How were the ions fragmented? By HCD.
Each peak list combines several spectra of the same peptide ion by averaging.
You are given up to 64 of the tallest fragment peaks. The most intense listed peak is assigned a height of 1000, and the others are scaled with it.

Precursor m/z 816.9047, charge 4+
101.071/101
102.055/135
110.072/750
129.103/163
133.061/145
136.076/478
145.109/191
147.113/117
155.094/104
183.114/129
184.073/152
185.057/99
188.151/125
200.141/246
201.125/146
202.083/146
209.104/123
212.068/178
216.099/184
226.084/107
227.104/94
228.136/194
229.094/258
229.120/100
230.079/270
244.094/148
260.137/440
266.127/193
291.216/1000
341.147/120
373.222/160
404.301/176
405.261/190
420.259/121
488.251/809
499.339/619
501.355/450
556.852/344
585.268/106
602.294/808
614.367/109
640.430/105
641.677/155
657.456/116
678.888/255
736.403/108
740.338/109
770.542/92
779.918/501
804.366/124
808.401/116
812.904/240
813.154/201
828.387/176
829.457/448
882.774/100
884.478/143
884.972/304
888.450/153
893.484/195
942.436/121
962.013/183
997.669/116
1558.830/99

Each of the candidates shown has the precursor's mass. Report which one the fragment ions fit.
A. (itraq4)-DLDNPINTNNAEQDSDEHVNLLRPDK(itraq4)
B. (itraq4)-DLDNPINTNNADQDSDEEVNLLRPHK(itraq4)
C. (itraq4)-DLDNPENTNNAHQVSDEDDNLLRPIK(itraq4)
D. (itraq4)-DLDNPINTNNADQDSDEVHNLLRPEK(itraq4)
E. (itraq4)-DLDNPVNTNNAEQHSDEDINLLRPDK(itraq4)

Selected: C, (itraq4)-DLDNPENTNNAHQVSDEDDNLLRPIK(itraq4). The number of matched b and y ions is 6 for A, 6 for B, 26 for C, 7 for D and 12 for E.

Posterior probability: 99%
Peaks accounted for:
* 291.216 = y1
* 488.251 = b3
* 602.294 = b4
* 110.072 = imm. H
* 499.339 = y7(2+)
* 779.918 = y12(2+)
* 501.355 = y3
* 829.457 = y13(2+)
* 260.137 = b1
* 556.852 = y8(2+)
* 884.972 = y14-NH3(2+)
* 230.079 = int. DN
* 229.094 = int. NN
* 678.888 = y10(2+)
* 200.141 = int. QV-CO
* 893.484 = y14(2+)
* 228.136 = int. QV
* 266.127 = int. HQ
* 145.109 = tag ion
* 216.099 = int. NT
* 962.013 = y15(2+)
* 404.301 = y2
* 828.387 = b6
* 373.222 = b2
* 641.677 = y15(3+)
* 888.450 = y22(3+)
* 244.094 = int. EN
* 201.125 = int. LD-CO
* 202.083 = int. DN-CO
* 884.478 = y14-H2O(2+)
* 102.055 = imm. E
* 804.366 = b13(2+)
* 209.104 = int. AH
* 942.436 = b7
* 341.147 = int. NPE
* 657.456 = y4
* 997.669 = y7
* 614.367 = y9(2+)
* 740.338 = b12(2+)
* 736.403 = y11(2+)
* 226.084 = int. EN-H2O
* 585.268 = b4-NH3
* 640.430 = y4-NH3
* 101.071 = imm. Q
* 229.120 = int. LD
* 1558.830 = y12
* 227.104 = int. PE
* 770.542 = y5